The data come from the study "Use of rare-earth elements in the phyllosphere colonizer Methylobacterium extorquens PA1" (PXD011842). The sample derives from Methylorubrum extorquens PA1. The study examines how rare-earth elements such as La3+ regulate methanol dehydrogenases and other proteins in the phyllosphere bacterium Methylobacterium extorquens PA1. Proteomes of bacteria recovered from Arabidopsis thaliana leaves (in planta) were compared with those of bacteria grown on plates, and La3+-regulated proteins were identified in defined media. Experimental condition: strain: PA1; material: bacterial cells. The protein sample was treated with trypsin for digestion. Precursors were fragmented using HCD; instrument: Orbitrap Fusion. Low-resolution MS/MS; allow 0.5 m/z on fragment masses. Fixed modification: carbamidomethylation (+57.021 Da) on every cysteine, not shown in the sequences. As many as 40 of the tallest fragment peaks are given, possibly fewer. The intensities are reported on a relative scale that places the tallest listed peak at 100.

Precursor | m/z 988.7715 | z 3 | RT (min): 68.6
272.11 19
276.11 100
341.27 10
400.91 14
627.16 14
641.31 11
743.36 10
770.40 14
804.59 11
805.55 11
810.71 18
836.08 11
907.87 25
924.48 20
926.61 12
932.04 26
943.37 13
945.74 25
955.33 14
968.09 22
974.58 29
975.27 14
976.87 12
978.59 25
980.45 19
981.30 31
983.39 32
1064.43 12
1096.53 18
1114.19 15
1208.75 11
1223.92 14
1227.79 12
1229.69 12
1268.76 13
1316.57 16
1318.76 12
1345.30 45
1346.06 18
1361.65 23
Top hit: [+43.0058]-EAPAGSPERDFYVWSDTDEKYSDTR (very low)
Neutral mass: 2963.293 Da
Explained peaks: 276.11: y2; 641.31: y5; 1229.69: y10; 1316.57: y11; 907.87: y23^3+; 341.27: b3; 976.87: b17^2+; 1345.30: b23^2+; 1096.53: y9-H2O